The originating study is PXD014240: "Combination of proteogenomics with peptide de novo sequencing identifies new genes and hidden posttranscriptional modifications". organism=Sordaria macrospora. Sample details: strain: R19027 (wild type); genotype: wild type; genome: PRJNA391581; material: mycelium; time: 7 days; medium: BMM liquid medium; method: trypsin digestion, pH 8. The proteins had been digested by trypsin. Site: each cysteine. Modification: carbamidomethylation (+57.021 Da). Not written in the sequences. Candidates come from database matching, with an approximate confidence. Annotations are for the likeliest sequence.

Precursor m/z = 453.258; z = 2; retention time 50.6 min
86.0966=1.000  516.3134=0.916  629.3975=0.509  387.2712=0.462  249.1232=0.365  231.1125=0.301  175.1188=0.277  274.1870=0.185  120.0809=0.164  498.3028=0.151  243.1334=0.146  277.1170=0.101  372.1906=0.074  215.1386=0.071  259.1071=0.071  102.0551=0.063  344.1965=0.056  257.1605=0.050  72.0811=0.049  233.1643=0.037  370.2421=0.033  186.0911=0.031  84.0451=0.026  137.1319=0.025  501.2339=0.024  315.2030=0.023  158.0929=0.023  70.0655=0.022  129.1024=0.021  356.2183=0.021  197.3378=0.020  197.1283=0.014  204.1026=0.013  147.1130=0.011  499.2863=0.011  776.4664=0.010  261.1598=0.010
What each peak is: 175.1188 y1 | 274.1870 y2 | 387.2712 y3 | 516.3134 y4 | 629.3975 y5 | 315.2030 y5++ | 776.4664 y6 | 277.1170 b2 | 158.0929 y1-NH3 | 257.1605 y2-NH3 | 370.2421 y3-NH3 | 498.3028 y4-H2O | 499.2863 y4-NH3 | 259.1071 b2-H2O | 372.1906 b3-H2O | 501.2339 b4-H2O | 102.0551 a1 | 249.1232 a2 | 215.1386 internal IE-CO | 233.1643 internal FI-CO | 243.1334 internal IE | 261.1598 internal FI | 356.2183 internal IEL | 72.0811 imm(V) | 84.0451 imm(E-H2O) | 86.0966 imm(L/I) | 120.0809 imm(F)
Ranking:
1. EFIELVR	almost certain
Mods: none; Theoretical neutral mass: 904.5018 Da; Explained intensity: 90%; Bonds covered: 6 of 6; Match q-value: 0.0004; From protein: Mediator of RNA polymerase II transcription subunit 10 (MED10, A0A8S8ZGQ5); Position in protein: 130-136; Observed mass: 904.501 Da; Residues whose order the peaks leave open: none